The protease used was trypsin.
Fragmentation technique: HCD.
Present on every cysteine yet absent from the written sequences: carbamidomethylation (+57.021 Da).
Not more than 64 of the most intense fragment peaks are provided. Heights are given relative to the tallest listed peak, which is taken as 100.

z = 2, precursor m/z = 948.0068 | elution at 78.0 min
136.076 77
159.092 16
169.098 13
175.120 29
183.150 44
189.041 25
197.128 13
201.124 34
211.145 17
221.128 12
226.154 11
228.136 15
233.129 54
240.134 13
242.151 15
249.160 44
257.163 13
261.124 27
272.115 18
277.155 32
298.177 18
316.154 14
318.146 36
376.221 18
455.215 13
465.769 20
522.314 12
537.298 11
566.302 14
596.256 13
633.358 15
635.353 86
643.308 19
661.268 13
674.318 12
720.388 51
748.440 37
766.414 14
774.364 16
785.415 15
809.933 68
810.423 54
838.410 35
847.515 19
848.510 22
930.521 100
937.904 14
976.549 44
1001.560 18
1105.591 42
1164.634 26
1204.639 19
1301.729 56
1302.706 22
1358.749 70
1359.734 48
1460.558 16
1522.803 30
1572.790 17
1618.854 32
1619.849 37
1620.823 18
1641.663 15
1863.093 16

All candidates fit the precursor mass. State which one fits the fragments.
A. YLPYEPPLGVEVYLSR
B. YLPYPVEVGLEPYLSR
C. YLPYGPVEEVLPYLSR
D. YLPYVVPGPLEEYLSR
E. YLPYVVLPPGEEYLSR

Answer: C

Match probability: 99%
Interpreted peaks: 635.353 [y5], 136.076 [imm. Y], 1358.749 [y12], 809.933 [y14^2+], 1301.729 [y11], 976.549 [y8], 249.160 [a2], 1105.591 [y9], 748.440 [y6], 1619.849 [y14 iso1], 318.146 [int. PYG], 277.155 [b2], 1618.854 [y14], 175.120 [y1], 643.308 [int. PYGPVE], 847.515 [y7], 455.215 [int. PVEE]